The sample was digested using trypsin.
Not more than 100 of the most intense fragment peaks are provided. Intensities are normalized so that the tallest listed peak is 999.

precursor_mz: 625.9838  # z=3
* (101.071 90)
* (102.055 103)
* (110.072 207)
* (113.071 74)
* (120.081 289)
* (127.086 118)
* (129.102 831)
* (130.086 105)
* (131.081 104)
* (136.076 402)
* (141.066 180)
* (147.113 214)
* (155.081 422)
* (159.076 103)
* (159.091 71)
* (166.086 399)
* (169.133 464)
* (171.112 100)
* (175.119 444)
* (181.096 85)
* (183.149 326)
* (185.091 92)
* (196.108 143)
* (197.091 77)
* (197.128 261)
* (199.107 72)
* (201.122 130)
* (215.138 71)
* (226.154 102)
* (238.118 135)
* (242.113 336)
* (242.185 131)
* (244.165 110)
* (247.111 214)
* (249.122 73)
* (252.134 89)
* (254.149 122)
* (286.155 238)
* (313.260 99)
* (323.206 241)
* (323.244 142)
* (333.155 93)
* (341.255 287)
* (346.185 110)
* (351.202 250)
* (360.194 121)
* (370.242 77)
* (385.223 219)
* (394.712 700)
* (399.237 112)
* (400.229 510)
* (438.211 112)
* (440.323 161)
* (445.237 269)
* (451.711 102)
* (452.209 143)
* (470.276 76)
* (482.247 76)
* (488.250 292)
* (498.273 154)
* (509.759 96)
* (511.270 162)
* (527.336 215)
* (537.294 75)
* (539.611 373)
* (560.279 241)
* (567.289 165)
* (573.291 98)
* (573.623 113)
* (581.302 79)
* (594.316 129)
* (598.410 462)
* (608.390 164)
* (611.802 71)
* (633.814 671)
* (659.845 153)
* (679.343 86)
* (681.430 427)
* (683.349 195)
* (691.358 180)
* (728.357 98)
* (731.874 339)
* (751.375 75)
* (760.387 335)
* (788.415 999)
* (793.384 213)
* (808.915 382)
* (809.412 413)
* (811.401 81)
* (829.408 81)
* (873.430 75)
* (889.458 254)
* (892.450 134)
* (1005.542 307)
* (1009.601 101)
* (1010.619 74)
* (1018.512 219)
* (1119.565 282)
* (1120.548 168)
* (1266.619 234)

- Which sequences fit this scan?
  GTTPGPVFTETPGPHPQR
Certainty: confident, 98%

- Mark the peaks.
  y7 (788.415), y7 2+ (394.712), y11 2+ (633.814), y3 (400.229), y1 (175.119), y15 2+ 13C (809.412), y15 2+ (808.915), y15 3+ (539.611), y13 2+ (731.874), b3-H2O (242.113), y14 2+ (760.387), F immonium (120.081), y10 (1119.565), y8 2+ (445.237), y8 (889.458), int PGPV (351.202), y10 2+ (560.279), y2-NH3 (286.155), y11 (1266.619), y9 (1018.512), H immonium (110.072), y12 2+ (683.349), b2-H2O (141.066), y6 (691.358), int PGPVF (498.273), int GPV (254.149), y16 3+ 13C (573.623), y6 2+ (346.185), a2 (131.081), b2 (159.076), E immonium (102.055), y16 3+ (573.291), y9 2+ (509.759), Q immonium (101.071), int PGP (252.134), y14-H2O 2+ (751.375), y4 (537.294)